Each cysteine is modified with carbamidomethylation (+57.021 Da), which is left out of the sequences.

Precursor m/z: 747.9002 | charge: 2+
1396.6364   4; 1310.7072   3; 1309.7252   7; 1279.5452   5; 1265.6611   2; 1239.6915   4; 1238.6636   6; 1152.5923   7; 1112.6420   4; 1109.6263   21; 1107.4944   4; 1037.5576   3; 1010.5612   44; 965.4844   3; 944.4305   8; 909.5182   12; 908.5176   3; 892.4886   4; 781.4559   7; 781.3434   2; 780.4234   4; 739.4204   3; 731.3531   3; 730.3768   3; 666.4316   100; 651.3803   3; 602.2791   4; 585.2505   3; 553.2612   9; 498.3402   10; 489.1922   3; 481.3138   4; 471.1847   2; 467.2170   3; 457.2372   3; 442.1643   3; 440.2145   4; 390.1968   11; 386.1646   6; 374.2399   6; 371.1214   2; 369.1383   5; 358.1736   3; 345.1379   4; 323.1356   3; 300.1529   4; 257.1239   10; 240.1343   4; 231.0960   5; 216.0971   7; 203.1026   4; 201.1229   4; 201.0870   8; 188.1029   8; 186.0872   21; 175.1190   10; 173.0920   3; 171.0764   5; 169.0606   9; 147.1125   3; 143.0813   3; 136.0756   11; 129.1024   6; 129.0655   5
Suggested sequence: GQAEVTQDPAPLLR, probability 0.99
Mods: none
Formula: C64H107N19O22
Mass error: +1.4 ppm
Matched intensity: 63%
Bond coverage: 9 of 13
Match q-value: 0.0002
Observed mass: 1493.786 Da
Stretches of unproven order: G1-Q2, P9-A10, P11-L13
Peak identities: 175.1190 [y1] | 498.3402 [y4] | 666.4316 [y6] | 781.4559 [y7] | 909.5182 [y8] | 1010.5612 [y9] | 1109.6263 [y10] | 1238.6636 [y11] | 1309.7252 [y12] | 186.0872 [b2] | 257.1239 [b3] | 386.1646 [b4] | 481.3138 [y4-NH3] | 892.4886 [y8-NH3] | 169.0606 [b2-NH3] | 369.1383 [b4-NH3] | 467.2170 [b5-H2O] | 358.1736 [a4] | 173.0920 [int(AE-CO)] | 201.0870 [int(AE)] | 201.1229 [int(VT)] | 300.1529 [int(AEV)] | 345.1379 [int(TQD)]

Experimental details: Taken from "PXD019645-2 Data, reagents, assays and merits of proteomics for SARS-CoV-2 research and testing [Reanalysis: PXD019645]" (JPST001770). The protein sample was treated with trypsin for digestion. Spectra were acquired on Orbitrap Fusion Lumos.